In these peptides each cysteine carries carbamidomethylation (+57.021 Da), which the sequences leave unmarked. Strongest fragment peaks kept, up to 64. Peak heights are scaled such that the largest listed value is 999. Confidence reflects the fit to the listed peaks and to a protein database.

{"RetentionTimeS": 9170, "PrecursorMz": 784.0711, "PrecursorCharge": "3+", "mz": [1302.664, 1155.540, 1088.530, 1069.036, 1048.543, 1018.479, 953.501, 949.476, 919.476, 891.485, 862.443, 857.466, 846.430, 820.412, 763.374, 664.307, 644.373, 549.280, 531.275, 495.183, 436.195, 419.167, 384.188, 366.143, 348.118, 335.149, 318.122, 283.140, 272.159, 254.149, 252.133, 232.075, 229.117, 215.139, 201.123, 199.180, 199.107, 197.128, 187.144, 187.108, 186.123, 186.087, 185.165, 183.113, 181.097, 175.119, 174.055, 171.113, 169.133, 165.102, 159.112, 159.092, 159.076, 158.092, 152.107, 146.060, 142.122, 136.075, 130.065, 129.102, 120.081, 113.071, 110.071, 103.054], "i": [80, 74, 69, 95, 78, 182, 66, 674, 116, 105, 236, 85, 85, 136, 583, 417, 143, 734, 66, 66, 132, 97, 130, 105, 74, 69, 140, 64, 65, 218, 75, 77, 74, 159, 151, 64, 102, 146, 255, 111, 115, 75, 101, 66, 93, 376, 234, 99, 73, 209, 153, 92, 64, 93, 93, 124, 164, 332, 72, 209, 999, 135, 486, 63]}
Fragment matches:
m/z 175.12: y1 +R
m/z 335.15: y2 +C
m/z 436.20: y3 +T
m/z 549.28: y4 +L
m/z 763.37: y6 +VD
m/z 862.44: y7 +V
m/z 949.48: y8 +S
m/z 1048.54: y9 +V
m/z 664.31: b6
m/z 820.41: b7 +R
m/z 919.48: b8 +V
m/z 1302.66: b12
m/z 158.09: y1-NH3
m/z 318.12: y2-NH3
m/z 419.17: y3-NH3
m/z 531.28: y4-H2O
m/z 129.10: a1
m/z 891.49: a8
m/z 159.08: internal-TG
m/z 159.11: internal-VS-CO
m/z 169.13: internal-VP-CO
m/z 171.11: internal-PT-CO
m/z 181.10: internal-PT-H2O
m/z 186.09: internal-AN
m/z 187.11: internal-VS
m/z 187.14: internal-LT-CO
m/z 197.13: internal-VP
m/z 199.11: internal-PT
m/z 201.12: internal-DL-CO
m/z 215.14: internal-LT
m/z 229.12: internal-DL
m/z 384.19: internal-PTAN
m/z 120.08: Imm-F
Peptide: (carb)-LTGMAFRVPTANVSVVDLTCR, probability 80%; LTGM(ox)AFRVPTPDVSVVDLTCR, probability 20%
Neutral mass: 2349.191 Da

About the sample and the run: Sample organism: Homo sapiens. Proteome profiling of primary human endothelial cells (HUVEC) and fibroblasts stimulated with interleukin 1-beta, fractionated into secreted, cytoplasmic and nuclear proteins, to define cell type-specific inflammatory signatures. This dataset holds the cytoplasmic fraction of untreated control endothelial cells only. Sample conditions: strain: HUVEC (primary human umbilical vein endothelial cells); material: endothelial cells; extract: cytoplasmic protein fraction; treatment: untreated control; method: Q Exactive, data-dependent acquisition, label-free. The enzyme used for digestion was trypsin. Spectra were acquired by HCD fragmentation.